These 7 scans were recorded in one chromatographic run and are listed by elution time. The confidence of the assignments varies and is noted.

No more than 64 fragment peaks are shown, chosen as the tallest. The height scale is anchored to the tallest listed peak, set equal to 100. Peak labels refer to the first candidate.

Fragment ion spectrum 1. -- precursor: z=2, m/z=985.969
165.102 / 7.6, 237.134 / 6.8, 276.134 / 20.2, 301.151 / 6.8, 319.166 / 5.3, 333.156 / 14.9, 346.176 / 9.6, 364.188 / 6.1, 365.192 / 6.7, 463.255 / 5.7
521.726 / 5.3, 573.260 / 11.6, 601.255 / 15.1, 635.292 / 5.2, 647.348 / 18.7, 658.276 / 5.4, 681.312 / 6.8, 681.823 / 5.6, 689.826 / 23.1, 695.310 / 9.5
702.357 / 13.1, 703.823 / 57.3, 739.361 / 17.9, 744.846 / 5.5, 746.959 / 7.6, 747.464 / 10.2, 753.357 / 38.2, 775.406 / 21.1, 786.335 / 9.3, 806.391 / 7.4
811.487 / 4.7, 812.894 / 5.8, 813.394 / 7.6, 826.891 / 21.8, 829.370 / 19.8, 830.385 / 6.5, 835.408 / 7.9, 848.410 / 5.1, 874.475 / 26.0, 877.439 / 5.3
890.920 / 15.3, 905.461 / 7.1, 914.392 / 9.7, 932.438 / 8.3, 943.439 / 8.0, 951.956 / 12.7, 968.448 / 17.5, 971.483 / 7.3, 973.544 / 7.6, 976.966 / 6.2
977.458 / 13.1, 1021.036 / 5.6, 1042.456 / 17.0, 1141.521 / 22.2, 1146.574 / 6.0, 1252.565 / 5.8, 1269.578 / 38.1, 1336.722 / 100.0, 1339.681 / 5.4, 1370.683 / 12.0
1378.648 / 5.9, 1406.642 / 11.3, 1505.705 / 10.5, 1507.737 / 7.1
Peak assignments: 702.357 is y6, 1370.683 is y12, 1507.737 is y13 +H, 848.410 is y15²⁺ +GM, 276.134 is b2 +FQ, 333.156 is b3 +G, 601.255 is b5 +MH, 658.276 is b6 +G, 786.335 is b7 +Q, 914.392 is b8 +Q, 1042.456 is b9 +Q, 521.726 is b9²⁺, 1141.521 is b10 +V, 1269.578 is b11 +Q, 635.292 is b11²⁺, 1406.642 is b12 +H, 703.823 is b12²⁺, 1505.705 is b13 +V, 753.357 is b13²⁺, 826.891 is b14²⁺ +F, 890.920 is b15²⁺ +Q, 301.151 is y3-H2O, 813.394 is y7-NH3, 695.310 is b12-NH3²⁺, 744.846 is b13-NH3²⁺, 932.438 is b16-H2O²⁺, 573.260 is a5, 1378.648 is a12, 976.966 is precursor-H2O²⁺, 977.458 is precursor-NH3²⁺, 237.134 is int HV, 365.192 is int VQH
Top hit: FQGMHGQQQVQHVFQTA (very strong, 99%)
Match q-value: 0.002 | Taxon: Arabidopsis thaliana

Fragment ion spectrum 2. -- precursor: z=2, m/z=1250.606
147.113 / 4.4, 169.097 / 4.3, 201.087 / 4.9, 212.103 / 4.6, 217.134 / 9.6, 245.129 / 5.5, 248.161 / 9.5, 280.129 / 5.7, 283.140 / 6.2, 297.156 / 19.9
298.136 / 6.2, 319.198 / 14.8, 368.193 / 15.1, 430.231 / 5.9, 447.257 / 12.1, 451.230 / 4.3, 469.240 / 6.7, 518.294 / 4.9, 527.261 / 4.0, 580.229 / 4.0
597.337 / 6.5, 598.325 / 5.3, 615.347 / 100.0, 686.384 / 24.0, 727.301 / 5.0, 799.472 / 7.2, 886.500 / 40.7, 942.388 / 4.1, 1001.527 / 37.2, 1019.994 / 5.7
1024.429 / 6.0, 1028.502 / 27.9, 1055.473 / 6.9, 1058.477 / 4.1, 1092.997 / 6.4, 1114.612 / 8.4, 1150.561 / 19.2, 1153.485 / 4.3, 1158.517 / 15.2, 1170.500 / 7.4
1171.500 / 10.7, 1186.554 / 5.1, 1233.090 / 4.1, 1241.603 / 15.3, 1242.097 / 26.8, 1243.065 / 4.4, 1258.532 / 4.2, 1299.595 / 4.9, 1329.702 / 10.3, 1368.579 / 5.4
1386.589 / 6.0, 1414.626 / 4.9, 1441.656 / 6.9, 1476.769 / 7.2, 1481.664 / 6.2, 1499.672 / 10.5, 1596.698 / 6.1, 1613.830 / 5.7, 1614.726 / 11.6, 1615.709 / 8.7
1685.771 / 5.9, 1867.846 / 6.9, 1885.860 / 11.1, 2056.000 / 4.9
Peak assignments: 147.113 is y1 +K, 248.161 is y2 +T, 319.198 is y3 +A, 447.257 is y4 +Q, 518.294 is y5 +A, 615.347 is y6 +P, 686.384 is y7 +A, 799.472 is y8 +L, 886.500 is y9 +S, 1001.527 is y10 +N(+0.98), 1114.612 is y11 +I, 1329.702 is y13 +SQ, 1476.769 is y14 +F, 1613.830 is y15 +H, 2056.000 is y19, 1028.502 is y19²⁺, 1150.561 is y21²⁺ +PF, 201.087 is b2 +EA, 298.136 is b3 +P, 1024.429 is b9, 1171.500 is b10 +F, 1258.532 is b11 +S, 1386.589 is b12 +Q, 1499.672 is b13 +I, 1885.860 is b17, 430.231 is y4-NH3, 597.337 is y6-H2O, 598.325 is y6-NH3, 1019.994 is y19-NH3²⁺, 280.129 is b3-H2O, 1153.485 is b10-H2O, 1368.579 is b12-H2O, 1481.664 is b13-H2O, 1596.698 is b14-H2O, 1867.846 is b17-H2O, 1241.603 is precursor-H2O²⁺, 1242.097 is precursor-NH3²⁺, 169.097 is int AP, 212.103 is int PN, 217.134 is int PF-CO, 245.129 is int PF, 283.140 is int PNA, 297.156 is int PAQ, 368.193 is int APAQ, 469.240 is int PAQAT, 527.261 is int PFPNA, 580.229 is int PNAC(+57.02)H, 727.301 is int PNAC(+57.02)HF
Top hit: EAPFPNAC(+57.02)HFSQIN(+0.98)SLAPAQATK (very strong, 99%)
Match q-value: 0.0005

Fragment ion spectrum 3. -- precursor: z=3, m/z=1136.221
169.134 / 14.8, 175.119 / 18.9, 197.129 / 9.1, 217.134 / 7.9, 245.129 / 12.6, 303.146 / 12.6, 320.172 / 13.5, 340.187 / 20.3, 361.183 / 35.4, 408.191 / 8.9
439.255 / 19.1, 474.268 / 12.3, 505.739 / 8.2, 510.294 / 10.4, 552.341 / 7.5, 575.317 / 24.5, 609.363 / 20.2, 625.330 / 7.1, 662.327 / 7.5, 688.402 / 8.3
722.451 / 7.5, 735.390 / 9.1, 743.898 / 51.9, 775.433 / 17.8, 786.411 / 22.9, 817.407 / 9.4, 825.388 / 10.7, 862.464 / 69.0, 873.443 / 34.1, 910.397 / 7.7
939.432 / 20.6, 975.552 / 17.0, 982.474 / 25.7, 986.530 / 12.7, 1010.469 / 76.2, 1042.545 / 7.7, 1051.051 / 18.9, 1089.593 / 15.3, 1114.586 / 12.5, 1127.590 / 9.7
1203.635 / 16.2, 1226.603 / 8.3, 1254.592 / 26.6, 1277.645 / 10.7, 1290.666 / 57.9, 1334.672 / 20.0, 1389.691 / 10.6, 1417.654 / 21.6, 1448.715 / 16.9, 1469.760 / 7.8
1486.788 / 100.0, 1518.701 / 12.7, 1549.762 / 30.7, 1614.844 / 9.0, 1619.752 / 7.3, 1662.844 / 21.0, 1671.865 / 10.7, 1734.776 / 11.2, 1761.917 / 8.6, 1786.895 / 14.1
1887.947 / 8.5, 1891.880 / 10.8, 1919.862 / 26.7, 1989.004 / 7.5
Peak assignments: 175.119 is y1 +R, 361.183 is y3 +GE, 474.268 is y4 +I, 575.317 is y5 +T, 688.402 is y6 +L, 775.433 is y7 +S, 862.464 is y8 +S, 975.552 is y9 +I, 1089.593 is y10 +N, 1203.635 is y11 +N, 1290.666 is y12 +S, 1486.788 is y14 +PV, 743.898 is y14²⁺, 1614.844 is y16 +GA, 1671.865 is y17 +G, 1786.895 is y18 +N(+0.98), 1887.947 is y19 +T, 1989.004 is y20 +T, 320.172 is b2 +YR, 662.327 is b6, 825.388 is b7 +Y, 939.432 is b8 +N, 1010.469 is b9 +A, 505.739 is b9²⁺, 1254.592 is b11 +PF, 1417.654 is b12 +Y, 1518.701 is b13 +T, 1619.752 is b14 +T, 1734.776 is b15 +N(+0.98), 1919.862 is b18 +GGA, 1469.760 is y14-NH3, 735.390 is y14-NH3²⁺, 303.146 is b2-NH3, 982.474 is a9, 1226.603 is a11, 169.134 is int PV-CO, 197.129 is int PV, 217.134 is int PF-CO, 245.129 is int PF, 408.191 is int PFY, 625.330 is int PVSNNI
Top hit: YRPSSAYNAPFYTTN(+0.98)GGAPVSNNISSLTIGER with an M+1 precursor (strong, 90%)

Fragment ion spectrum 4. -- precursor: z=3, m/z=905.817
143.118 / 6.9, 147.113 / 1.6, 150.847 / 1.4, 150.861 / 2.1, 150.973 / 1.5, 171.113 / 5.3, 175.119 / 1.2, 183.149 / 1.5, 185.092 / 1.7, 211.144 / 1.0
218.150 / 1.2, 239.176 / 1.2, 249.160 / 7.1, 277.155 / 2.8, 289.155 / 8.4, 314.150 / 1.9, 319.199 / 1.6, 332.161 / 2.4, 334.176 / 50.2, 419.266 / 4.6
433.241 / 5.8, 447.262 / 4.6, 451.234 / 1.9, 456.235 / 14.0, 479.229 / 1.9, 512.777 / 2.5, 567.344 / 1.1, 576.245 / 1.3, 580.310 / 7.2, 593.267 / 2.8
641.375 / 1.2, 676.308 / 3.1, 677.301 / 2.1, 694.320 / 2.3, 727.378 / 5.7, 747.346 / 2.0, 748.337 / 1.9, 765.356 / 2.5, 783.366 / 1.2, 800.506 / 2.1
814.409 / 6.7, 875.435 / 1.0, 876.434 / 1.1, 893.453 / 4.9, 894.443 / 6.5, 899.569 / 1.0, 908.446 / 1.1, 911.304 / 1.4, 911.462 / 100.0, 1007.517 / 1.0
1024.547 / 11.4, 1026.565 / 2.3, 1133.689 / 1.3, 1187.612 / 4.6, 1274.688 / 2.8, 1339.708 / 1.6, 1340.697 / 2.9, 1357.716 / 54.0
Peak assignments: 175.119 is y1 +R, 800.506 is y8, 899.569 is y9 +V, 1133.689 is y11 +PH, 567.344 is y11²⁺, 908.446 is b16²⁺, 1026.565 is y20-H2O²⁺, 1357.716 is precursor²⁺
Top hit: RVQFNIISGTSMSC(+57.02)PHVSGLAALLR with an M+1 precursor (weak, 60%)

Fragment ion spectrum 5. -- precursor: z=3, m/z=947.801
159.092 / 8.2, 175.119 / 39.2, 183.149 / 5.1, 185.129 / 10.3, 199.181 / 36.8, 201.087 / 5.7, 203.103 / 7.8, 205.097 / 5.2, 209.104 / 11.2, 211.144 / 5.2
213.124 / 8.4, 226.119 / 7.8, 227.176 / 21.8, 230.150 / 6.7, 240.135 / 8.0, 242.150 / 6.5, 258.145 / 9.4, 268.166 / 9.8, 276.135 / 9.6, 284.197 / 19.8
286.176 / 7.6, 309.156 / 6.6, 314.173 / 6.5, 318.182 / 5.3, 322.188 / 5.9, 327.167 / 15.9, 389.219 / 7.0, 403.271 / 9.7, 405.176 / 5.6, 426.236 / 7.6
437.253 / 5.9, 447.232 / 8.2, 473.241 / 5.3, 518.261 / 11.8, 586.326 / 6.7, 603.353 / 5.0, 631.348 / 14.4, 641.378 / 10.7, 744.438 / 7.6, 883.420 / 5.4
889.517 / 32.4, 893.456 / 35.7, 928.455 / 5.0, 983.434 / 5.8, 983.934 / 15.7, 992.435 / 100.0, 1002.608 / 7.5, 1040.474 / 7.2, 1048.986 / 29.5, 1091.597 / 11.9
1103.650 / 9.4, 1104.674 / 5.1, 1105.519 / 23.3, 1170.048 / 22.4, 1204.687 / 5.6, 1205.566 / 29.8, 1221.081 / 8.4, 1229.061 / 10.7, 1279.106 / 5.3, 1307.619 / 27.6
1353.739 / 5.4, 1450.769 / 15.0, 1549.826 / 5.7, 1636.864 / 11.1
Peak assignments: 175.119 is y1 +R, 992.435 is y16²⁺, 1048.986 is y17²⁺ +I, 1105.519 is y18²⁺ +L, 1170.048 is y19²⁺ +E, 1205.566 is y20²⁺ +A, 1279.106 is y21²⁺ +F, 1307.619 is y22²⁺ +G, 227.176 is b2 +LL, 284.197 is b3 +G, 631.348 is b6 +FAE, 744.438 is b7 +L, 883.420 is y7-NH3, 983.434 is y16-H2O²⁺, 983.934 is y16-NH3²⁺, 1040.474 is y17-NH3²⁺, 199.181 is a2, 603.353 is a6, 183.149 is int IP-CO, 201.087 is int AE, 205.097 is int GF, 211.144 is int IP, 268.166 is int PAV, 276.135 is int GFA, 314.173 is int AEL, 318.182 is int LGF, 389.219 is int LGFA, 405.176 is int GFAE, 159.092 is W immonium
Top hit: LLGFAELIPAVC(+57.02)QMEMHPGWRNDR with an M+1 precursor (strong, 90%)
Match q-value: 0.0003

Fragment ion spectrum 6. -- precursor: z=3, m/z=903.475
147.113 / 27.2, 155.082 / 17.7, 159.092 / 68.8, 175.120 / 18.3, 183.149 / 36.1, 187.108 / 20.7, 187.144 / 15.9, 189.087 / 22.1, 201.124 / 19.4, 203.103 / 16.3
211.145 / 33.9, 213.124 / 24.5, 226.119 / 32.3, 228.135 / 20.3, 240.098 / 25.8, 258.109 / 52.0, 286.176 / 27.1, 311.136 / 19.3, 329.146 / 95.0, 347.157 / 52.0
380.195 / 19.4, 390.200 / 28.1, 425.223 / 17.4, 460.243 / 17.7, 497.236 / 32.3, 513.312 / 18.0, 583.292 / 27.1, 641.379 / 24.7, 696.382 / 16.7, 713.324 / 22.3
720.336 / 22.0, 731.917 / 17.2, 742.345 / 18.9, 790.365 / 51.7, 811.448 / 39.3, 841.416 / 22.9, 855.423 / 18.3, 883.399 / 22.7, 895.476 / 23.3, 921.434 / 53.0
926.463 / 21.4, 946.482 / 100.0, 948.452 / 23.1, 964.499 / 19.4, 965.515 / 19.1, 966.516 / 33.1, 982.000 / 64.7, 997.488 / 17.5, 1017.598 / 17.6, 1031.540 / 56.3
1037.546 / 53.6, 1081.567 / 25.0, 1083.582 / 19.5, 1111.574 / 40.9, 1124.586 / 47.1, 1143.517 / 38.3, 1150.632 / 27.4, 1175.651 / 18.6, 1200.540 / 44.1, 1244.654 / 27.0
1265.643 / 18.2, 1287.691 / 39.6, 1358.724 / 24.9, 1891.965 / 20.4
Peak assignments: 147.113 is y1 +K, 425.223 is y3 +FM, 583.292 is y5 +GT, 696.382 is y6 +L, 895.476 is y8 +AQ, 966.516 is y9 +A, 1037.546 is y10 +A, 1150.632 is y11 +L, 1287.691 is y12 +H, 1358.724 is y13 +A, 841.416 is y15²⁺ +C(+57.02)Y, 1891.965 is y17 +PI, 946.482 is y17²⁺, 982.000 is y18²⁺ +A, 1031.540 is y19²⁺ +V, 1124.586 is y21²⁺ +SV, 189.087 is b2 +ST, 347.157 is b4 +SA, 460.243 is b5 +I, 258.109 is b3-H2O, 329.146 is b4-H2O, 183.149 is int PI-CO, 187.108 is int SV, 201.124 is int IS, 211.145 is int PI, 286.176 is int SVV
Top hit: STSAISVVAPIC(+57.02)YAHLAAAQLGTFMK with an M+1 precursor (strong, 90%)

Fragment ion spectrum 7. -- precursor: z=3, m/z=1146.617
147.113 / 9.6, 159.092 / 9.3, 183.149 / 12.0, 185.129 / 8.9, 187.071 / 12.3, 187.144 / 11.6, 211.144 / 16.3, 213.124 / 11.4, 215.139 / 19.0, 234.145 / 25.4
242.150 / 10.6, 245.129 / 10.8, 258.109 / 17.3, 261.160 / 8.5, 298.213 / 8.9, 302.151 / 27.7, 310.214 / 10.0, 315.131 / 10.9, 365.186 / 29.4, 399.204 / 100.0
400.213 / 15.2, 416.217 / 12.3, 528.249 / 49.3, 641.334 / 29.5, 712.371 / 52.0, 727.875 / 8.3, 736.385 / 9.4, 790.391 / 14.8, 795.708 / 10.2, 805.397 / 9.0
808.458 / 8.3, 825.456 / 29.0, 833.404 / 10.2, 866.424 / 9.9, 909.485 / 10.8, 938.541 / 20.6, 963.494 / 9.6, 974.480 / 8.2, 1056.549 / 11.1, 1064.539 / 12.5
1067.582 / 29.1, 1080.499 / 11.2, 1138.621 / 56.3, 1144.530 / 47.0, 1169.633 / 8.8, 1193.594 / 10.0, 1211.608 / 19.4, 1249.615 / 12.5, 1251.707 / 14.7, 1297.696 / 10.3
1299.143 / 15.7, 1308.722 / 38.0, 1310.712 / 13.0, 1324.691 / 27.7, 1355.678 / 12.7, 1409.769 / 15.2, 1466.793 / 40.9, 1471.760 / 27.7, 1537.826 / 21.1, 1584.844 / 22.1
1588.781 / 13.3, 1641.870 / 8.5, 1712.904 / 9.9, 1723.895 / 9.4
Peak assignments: 147.113 is y1 +K, 234.145 is y2 +S, 365.186 is y3 +M, 528.249 is y4 +Y, 641.334 is y5 +L, 712.371 is y6 +A, 825.456 is y7 +I, 938.541 is y8 +L, 1067.582 is y9 +E, 1138.621 is y10 +A, 1251.707 is y11 +I, 1308.722 is y12 +G, 1409.769 is y13 +T, 1466.793 is y14 +G, 1537.826 is y15 +A, 1723.895 is y17 +GE, 1056.549 is y21²⁺, 215.139 is b2 +LT, 416.217 is b4 +NS, 963.494 is b9, 1064.539 is b10 +T, 1211.608 is b11 +F, 1324.691 is b12 +L, 1471.760 is b13 +F, 736.385 is b13²⁺, 1584.844 is b14 +L, 1641.870 is b15 +G, 1712.904 is b16 +A, 1193.594 is b11-H2O, 727.875 is b13-NH3²⁺, 187.144 is a2, 183.149 is int PL-CO, 185.129 is int LA, 187.071 is int GE, 211.144 is int PL, 242.150 is int LGA, 258.109 is int AGE, 261.160 is int FL, 298.213 is int LIA, 315.131 is int GAGE
Top hit: LTNSPLAEHTFLFLGAGEAGTGIAELIALYMSK with an M+2 precursor (strong, 90%)
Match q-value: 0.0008

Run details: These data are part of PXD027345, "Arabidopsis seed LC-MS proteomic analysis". The sample was sourced from Arabidopsis thaliana. The study follows total protein levels in Arabidopsis seeds at five physiological stages of germination: dry seed and 6, 26, 48 and 72 hours after imbibition, each in three biological replicates. The proteome was compared with total and polysome-associated mRNA from the same extracts to test whether changes in polysome association precede changes in protein abundance. The protease used was trypsin. MS2 spectra: HCD, acquired on Q Exactive HF.